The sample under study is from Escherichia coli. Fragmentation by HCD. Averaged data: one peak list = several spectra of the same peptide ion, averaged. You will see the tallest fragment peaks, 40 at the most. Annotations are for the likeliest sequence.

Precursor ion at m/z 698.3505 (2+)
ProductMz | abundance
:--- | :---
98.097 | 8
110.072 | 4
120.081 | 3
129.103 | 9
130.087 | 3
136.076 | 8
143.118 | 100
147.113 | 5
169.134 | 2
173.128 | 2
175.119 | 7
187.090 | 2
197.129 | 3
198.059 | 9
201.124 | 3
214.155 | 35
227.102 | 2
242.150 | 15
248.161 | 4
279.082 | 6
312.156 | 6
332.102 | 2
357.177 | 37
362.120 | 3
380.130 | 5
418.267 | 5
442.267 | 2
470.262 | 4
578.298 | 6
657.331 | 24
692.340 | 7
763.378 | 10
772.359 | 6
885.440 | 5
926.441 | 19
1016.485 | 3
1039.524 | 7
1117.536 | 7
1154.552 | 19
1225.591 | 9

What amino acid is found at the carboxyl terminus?
That is lysine (K).

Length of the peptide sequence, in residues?
Number of residues: 12.

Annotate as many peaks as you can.
147.11 (y1 +K), 248.16 (y2 +T), 418.27 (y4 +GI), 578.30 (y5 +C[+57.0215]), 692.34 (y6 +N), 763.38 (y7 +A), 926.44 (y8 +Y), 1039.52 (y9 +I), 1154.55 (y10 +D), 1225.59 (y11 +A), 242.15 (b2 +[+57.0215]-IA), 357.18 (b3 +D), 470.26 (b4 +I), 129.10 (y1-H2O), 130.09 (y1-NH3), 143.12 (a1), 214.16 (a2), 442.27 (a4), 332.10 (internal-NC[+57.0215]G), 136.08 (immonium Y)

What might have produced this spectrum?
[+57.0215]-IADIYANC[+57.0215]GITK - very high

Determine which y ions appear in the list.
y1, y2, y4, y5, y6, y7, y8, y9, y10 and y11.

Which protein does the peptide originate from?
Phosphopentomutase (deoB, P0A6K6), residues 260 to 271.